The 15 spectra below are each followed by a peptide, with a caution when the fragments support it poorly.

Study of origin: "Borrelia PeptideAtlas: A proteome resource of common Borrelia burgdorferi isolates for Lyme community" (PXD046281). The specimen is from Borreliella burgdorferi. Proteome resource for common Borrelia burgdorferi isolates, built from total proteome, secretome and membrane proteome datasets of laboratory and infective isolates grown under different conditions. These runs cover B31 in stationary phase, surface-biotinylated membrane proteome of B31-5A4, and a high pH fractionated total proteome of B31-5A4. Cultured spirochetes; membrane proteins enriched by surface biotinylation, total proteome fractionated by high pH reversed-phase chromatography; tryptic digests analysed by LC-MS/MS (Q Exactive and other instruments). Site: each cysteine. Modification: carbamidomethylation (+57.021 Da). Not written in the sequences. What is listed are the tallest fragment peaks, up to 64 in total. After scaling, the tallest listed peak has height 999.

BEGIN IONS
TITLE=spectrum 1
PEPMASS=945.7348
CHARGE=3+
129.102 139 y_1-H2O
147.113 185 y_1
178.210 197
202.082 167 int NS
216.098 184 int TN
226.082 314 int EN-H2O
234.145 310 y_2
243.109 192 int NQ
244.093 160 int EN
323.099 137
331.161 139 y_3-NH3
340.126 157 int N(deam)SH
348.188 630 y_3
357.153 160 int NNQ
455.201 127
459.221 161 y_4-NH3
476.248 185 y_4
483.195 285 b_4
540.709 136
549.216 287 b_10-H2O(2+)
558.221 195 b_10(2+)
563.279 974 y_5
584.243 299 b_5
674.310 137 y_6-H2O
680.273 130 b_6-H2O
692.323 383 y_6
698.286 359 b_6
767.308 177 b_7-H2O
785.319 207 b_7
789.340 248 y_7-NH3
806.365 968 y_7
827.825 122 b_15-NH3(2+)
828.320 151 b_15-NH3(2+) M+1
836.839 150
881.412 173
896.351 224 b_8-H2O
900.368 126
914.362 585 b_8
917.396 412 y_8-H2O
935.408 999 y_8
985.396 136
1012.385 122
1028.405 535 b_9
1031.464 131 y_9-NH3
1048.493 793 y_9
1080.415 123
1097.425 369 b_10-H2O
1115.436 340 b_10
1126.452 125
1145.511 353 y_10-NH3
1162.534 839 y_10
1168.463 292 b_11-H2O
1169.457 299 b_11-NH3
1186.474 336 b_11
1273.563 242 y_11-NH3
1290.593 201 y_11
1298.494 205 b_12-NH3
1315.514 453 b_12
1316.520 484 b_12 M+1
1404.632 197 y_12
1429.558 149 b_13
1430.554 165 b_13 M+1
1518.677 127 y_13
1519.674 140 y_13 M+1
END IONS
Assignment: (ac)-TN(deam)SHTNSENSAENNQNLENESQNSK at M+2, probability 0.95
Calculated monoisotopic mass: 2832.1666 Da
Backbone bonds with an ion: 21 of 24

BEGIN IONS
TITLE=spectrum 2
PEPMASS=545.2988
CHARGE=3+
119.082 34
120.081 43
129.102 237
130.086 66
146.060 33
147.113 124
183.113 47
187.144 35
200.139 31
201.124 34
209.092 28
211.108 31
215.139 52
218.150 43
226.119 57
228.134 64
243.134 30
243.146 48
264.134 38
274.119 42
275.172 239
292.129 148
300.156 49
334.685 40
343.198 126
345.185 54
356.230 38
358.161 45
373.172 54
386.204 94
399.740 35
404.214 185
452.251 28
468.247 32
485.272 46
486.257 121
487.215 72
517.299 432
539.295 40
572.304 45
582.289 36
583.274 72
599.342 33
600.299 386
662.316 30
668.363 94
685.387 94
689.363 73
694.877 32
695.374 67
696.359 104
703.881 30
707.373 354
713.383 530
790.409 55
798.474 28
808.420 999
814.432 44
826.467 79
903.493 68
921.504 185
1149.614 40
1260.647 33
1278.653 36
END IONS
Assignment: none found

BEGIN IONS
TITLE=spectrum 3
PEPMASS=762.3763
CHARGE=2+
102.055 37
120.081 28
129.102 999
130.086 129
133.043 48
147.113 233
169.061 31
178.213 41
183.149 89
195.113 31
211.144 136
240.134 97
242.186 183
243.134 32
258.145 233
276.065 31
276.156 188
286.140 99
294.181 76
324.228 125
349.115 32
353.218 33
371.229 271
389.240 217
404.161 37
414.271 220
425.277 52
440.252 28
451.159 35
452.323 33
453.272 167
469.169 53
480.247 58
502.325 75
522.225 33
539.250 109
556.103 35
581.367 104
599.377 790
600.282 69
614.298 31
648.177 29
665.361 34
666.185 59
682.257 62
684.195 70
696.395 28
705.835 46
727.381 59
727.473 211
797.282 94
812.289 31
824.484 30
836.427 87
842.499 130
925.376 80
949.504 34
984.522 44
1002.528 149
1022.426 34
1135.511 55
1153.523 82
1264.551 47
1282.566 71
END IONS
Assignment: not identified

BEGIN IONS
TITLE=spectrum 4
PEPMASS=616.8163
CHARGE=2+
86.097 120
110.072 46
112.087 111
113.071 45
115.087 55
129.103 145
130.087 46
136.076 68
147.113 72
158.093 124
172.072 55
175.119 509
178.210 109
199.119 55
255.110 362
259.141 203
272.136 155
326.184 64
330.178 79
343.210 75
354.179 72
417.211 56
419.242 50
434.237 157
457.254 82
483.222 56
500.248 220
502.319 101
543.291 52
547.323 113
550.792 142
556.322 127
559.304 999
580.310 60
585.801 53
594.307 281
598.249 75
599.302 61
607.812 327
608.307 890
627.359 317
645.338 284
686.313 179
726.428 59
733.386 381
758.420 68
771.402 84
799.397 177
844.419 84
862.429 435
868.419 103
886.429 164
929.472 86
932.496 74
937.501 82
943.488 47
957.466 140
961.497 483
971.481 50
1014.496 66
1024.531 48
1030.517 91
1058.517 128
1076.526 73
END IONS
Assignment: unassigned

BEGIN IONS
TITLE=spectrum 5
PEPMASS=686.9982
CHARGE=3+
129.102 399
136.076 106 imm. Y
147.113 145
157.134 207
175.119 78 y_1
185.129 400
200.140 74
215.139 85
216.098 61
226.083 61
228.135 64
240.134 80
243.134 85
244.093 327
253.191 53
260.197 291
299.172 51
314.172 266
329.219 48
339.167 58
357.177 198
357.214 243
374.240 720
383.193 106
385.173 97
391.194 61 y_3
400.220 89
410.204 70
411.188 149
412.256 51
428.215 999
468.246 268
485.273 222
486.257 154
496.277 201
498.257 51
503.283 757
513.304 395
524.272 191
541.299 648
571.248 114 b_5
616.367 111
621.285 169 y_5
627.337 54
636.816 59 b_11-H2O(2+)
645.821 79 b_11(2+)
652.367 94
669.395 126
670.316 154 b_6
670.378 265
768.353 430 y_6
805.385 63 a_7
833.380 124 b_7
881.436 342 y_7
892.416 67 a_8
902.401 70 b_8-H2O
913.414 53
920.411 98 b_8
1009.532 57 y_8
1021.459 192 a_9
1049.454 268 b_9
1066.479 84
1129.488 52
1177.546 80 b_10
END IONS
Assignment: (ac)-GERGEVYSEKLFTESER at M+1, probability 0.99
Calculated monoisotopic mass: 2056.9702 Da
Backbone bonds with an ion: 10 of 16

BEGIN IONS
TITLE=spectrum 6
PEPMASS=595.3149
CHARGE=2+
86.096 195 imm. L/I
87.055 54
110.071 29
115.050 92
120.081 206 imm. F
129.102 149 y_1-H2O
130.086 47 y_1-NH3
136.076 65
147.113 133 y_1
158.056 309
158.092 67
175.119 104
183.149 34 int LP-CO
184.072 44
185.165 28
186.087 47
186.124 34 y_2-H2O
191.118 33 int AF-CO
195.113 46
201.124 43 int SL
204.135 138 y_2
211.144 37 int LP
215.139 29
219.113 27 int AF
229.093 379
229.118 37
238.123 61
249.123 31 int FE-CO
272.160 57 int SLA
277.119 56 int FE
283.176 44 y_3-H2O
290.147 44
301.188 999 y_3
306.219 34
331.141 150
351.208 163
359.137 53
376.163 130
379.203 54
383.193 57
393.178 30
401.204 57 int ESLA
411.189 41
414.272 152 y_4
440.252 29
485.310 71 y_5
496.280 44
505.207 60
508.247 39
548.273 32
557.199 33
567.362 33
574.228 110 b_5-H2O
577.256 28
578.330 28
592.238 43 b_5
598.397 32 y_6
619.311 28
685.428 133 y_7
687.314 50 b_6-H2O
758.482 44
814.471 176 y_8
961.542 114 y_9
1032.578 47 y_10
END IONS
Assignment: (ac)-N(deam)AFESLALPGK, probability 0.90
Calculated monoisotopic mass: 1188.6027 Da
Backbone bonds with an ion: 10 of 10

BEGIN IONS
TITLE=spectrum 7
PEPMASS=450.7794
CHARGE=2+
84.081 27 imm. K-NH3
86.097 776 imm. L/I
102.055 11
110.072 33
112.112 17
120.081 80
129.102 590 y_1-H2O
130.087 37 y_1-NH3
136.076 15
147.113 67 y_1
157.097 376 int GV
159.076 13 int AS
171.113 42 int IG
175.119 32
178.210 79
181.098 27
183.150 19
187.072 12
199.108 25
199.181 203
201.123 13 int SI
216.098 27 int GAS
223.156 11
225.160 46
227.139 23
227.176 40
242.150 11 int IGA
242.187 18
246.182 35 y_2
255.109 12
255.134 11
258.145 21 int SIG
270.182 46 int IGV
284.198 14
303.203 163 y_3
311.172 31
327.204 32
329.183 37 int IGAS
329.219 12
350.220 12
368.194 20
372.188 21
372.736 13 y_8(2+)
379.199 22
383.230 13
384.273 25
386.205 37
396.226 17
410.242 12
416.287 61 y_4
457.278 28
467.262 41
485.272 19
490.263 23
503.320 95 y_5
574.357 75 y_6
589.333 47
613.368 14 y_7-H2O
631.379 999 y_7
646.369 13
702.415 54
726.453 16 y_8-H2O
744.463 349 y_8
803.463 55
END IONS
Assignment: (ac)-LIGASIGVK at M+1, probability 0.90
Calculated monoisotopic mass: 898.5488 Da
Backbone bonds with an ion: 8 of 8

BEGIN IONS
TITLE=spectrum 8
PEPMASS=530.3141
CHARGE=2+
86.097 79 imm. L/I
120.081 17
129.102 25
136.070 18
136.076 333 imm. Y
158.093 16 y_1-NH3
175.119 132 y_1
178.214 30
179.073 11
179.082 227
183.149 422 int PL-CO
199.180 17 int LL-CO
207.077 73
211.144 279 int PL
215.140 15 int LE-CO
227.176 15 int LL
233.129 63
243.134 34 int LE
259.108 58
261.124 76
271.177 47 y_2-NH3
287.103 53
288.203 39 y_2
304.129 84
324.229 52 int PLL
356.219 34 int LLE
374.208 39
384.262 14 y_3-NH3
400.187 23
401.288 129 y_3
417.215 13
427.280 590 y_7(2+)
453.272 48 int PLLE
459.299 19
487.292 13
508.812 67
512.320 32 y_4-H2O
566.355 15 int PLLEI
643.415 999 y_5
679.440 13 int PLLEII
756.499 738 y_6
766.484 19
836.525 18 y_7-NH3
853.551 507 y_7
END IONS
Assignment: (ac)-YPLLEIIR at M+1, probability 0.90
Calculated monoisotopic mass: 1057.6172 Da
Backbone bonds with an ion: 6 of 7

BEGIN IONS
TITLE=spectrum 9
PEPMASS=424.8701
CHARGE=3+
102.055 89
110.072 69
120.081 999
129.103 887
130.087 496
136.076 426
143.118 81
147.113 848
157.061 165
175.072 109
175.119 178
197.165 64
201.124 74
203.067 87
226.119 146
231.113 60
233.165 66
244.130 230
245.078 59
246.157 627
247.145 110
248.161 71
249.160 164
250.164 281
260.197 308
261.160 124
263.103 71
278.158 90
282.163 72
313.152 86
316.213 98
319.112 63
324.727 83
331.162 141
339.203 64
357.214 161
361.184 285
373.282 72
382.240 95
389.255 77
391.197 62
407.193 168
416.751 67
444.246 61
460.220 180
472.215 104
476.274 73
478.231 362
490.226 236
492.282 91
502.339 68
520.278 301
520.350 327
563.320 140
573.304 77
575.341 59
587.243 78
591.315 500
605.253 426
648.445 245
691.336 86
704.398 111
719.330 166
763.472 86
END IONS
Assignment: no peptide assigned

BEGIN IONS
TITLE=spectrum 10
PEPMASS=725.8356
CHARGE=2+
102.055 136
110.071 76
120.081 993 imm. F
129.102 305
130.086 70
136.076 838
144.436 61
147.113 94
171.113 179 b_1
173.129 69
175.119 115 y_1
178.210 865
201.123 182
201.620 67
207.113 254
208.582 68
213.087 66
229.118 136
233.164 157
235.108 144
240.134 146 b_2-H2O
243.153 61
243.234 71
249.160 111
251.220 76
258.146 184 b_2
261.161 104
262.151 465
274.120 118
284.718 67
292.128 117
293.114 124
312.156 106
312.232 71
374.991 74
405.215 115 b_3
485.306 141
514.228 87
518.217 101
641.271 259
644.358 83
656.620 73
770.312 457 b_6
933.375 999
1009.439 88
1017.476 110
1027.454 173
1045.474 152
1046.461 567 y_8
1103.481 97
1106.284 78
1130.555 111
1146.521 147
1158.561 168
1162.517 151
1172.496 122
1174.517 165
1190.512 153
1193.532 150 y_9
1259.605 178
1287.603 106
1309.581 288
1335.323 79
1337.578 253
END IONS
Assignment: (ac)-KSFT(ph)PSFM(ox)IVR, probability 0.75; (ac)-KSFTPS(ph)FM(ox)IVR, probability 0.15
The fragments leave the site open.

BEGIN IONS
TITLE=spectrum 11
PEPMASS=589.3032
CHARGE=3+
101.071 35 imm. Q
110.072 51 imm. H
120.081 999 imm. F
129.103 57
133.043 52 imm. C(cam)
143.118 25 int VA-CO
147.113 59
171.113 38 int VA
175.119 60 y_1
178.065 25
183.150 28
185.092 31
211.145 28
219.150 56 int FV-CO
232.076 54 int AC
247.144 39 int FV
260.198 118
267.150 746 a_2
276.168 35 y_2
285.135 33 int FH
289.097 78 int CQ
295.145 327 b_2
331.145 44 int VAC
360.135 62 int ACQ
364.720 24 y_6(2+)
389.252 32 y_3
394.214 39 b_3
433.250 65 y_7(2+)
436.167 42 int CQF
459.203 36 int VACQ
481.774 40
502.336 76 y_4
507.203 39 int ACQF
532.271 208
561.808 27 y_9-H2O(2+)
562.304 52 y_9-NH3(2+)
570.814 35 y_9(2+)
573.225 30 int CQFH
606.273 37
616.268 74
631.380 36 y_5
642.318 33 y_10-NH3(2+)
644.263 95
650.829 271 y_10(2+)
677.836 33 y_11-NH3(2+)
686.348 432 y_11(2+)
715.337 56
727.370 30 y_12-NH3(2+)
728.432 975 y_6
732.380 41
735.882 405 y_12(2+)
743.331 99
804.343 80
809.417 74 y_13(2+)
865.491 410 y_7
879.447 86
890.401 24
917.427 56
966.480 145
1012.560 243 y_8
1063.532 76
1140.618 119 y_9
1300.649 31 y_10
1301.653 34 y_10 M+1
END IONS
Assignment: FFVACQFHPELITR at M+1, probability 0.99
Calculated monoisotopic mass: 1763.8817 Da
Backbone bonds with an ion: 13 of 13

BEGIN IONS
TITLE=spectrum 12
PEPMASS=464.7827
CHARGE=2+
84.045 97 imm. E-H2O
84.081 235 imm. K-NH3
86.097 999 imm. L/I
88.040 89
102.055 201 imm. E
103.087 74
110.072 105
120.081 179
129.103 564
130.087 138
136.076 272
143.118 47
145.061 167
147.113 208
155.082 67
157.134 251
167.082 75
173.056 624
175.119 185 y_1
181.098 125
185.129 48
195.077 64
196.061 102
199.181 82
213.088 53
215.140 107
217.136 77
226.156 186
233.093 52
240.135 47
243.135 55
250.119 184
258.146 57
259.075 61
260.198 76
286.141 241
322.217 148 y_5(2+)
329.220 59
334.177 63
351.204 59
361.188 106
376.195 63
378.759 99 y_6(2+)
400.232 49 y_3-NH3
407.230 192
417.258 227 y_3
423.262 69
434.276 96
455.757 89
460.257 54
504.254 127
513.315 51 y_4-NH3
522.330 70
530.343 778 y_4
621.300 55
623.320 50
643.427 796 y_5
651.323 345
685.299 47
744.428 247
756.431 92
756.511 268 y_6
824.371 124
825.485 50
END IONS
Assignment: (ac)-EIILNKR at M+1, probability 0.90
Calculated monoisotopic mass: 926.5549 Da
Backbone bonds with an ion: 5 of 6

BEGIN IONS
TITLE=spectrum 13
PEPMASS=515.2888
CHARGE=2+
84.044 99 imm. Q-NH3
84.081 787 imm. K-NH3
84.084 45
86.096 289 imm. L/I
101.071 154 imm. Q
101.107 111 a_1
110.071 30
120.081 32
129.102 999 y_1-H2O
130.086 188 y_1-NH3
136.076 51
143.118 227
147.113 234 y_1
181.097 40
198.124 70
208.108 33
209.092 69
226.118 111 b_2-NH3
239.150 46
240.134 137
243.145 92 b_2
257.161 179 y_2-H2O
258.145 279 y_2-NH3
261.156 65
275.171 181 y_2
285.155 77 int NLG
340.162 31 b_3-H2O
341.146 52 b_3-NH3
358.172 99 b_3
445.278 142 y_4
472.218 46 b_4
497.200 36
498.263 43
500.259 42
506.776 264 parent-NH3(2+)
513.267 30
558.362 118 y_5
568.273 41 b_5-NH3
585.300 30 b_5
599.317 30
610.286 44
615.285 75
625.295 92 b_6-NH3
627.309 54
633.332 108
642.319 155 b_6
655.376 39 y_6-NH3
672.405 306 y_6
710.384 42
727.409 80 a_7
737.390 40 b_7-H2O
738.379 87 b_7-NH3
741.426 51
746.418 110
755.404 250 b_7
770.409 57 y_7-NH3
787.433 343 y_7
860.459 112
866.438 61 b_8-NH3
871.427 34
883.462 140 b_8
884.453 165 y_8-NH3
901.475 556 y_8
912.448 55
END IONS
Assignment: KNN(deam)NLGIQK, probability 0.99
Calculated monoisotopic mass: 1028.5615 Da
Backbone bonds with an ion: 8 of 8

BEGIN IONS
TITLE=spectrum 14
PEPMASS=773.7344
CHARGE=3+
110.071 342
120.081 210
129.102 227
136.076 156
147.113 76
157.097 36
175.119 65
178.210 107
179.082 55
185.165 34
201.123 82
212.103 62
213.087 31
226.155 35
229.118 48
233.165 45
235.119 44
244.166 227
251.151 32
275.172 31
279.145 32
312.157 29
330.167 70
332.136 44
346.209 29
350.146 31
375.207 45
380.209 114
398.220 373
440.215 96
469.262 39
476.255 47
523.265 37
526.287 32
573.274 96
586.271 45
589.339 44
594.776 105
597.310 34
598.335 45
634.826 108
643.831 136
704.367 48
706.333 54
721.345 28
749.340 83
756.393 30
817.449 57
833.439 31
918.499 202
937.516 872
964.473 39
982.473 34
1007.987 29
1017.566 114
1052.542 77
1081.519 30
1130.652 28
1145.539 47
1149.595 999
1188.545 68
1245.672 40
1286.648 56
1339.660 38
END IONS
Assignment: unassigned

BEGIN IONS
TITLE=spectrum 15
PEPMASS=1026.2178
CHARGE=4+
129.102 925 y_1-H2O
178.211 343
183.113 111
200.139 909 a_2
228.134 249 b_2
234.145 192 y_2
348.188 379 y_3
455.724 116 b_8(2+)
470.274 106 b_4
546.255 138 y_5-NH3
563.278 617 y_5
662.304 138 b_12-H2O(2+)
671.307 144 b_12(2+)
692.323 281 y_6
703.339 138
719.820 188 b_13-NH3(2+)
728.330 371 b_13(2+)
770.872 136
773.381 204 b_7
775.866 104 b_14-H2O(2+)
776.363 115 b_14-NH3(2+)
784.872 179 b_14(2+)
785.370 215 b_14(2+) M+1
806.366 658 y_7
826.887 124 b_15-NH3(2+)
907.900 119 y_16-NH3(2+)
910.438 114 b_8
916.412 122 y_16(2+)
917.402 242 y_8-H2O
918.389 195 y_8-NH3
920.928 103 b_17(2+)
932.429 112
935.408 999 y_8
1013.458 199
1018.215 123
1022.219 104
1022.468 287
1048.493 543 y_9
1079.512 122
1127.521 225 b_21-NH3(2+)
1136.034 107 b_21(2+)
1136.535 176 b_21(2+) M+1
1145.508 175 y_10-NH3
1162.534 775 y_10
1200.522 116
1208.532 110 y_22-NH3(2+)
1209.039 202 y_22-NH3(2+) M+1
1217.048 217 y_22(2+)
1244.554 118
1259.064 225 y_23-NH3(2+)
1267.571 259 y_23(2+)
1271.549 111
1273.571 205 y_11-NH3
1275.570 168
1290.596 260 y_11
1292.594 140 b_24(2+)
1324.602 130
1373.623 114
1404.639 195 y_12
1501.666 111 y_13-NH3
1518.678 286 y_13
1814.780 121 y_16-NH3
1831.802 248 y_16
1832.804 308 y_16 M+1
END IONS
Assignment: NLKNTSN(deam)HTNSENLTGNSTKNPSENNQNLENESQNSK, probability 0.85; NLKN(deam)TSNHTNSENLTGNSTKNPSENNQNLENESQNSK, probability 0.10
The fragments leave the site open.
Calculated monoisotopic mass: 4100.8503 Da
Backbone bonds with an ion: 21 of 36